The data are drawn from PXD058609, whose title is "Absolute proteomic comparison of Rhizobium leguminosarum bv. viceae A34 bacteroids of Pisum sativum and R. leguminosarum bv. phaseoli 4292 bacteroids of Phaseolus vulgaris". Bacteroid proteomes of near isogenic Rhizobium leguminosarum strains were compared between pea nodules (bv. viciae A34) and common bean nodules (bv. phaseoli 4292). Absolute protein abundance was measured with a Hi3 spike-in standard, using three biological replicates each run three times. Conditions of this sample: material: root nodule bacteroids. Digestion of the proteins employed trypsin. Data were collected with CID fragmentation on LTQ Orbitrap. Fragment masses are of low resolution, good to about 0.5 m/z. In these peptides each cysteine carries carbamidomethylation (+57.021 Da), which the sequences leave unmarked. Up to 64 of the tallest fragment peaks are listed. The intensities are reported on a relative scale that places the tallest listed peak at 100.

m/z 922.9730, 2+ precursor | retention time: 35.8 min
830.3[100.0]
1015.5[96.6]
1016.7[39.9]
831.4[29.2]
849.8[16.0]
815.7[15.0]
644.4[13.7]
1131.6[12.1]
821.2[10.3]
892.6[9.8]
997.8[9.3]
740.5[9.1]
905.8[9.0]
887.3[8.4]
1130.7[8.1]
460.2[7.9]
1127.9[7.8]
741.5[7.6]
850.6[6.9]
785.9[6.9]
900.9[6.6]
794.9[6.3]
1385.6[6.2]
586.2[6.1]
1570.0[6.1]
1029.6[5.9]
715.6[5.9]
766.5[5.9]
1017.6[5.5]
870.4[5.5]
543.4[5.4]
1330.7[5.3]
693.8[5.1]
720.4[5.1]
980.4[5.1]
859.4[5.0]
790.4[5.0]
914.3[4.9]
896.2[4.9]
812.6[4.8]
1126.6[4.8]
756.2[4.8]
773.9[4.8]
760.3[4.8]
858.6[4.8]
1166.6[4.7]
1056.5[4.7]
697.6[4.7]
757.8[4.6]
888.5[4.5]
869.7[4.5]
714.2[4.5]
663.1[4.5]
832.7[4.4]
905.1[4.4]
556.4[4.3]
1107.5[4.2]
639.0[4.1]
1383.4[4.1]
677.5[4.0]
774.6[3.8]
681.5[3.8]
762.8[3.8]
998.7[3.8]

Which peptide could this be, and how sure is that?
ADLSKAEDPQSKDAIEK (0.99)

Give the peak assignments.
y4 (460.2) | y7 (790.4) | y9 (1015.5) | y10 (1130.7) | y12 (1330.7) | y16++ (887.3) | b6 (586.2) | b8 (830.3) | b13 (1385.6) | b16++ (849.8) | b8 13C (831.4) | y9 13C (1016.7)

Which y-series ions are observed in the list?
y4, y7, y9, y10, y12 and y16.

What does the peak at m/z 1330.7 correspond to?
Ion y12 is the peak at m/z 1330.7: the last 12 residues (AEDPQSKDAIEK), charge 1+.

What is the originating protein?
Transmembrane protein (E0H31_19085, A0A8G2IYN1, Rhizobium leguminosarum), residues 184 to 200.

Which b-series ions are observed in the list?
b6, b8, b13 and b16.